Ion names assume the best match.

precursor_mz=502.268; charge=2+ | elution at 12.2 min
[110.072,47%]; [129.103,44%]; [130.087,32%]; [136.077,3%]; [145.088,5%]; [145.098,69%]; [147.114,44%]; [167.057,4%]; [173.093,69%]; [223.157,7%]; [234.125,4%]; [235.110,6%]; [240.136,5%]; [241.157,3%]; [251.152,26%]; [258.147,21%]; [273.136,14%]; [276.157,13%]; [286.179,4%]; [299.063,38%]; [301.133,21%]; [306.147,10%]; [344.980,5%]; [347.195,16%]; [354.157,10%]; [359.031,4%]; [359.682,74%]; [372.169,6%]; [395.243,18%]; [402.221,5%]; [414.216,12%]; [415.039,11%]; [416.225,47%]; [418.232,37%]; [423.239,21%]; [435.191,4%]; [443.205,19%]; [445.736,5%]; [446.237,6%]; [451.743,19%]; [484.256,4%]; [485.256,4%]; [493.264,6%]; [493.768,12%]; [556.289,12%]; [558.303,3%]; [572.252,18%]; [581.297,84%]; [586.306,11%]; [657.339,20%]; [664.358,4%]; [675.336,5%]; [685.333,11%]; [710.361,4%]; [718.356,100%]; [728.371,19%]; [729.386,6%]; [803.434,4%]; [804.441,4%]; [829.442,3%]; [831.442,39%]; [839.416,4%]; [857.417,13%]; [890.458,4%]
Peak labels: [(110.072, "imm H"), (129.103, "y1-H2O"), (130.087, "y1-NH3"), (136.077, "imm Y"), (145.098, "a2"), (147.114, "y1"), (173.093, "b2"), (223.157, "LH-CO internal"), (235.110, "YA internal"), (251.152, "LH internal"), (258.147, "y2-H2O"), (273.136, "HY-CO internal"), (276.157, "y2"), (286.179, "b3"), (301.133, "HY internal"), (306.147, "YAA internal"), (347.195, "y3"), (359.682, "y6 2+"), (372.169, "HYA internal"), (395.243, "a4"), (414.216, "LHY internal"), (416.225, "y7 2+"), (418.232, "y4"), (423.239, "b4"), (435.191, "YAAE internal"), (443.205, "HYAA internal"), (451.743, "y8 2+"), (485.256, "ALHY internal"), (493.264, "precursor-H2O 2+"), (558.303, "a5"), (581.297, "y5"), (586.306, "b5"), (657.339, "b6"), (710.361, "b7-H2O"), (718.356, "y6"), (728.371, "b7"), (831.442, "y7"), (839.416, "b8-H2O"), (857.417, "b8")]
Candidate: TALHYAAEK 0.99
Molecular formula: C45H70N12O14; Share of listed intensity explained: 84%; Bond coverage: 8 of 8; Taxon: Homo sapiens; Precursor neutral mass: 1002.521 Da; Residues the ladder does not order: none

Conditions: Species sampled: Homo sapiens. The protease here was trypsin. Tandem mass spectra were obtained by HCD.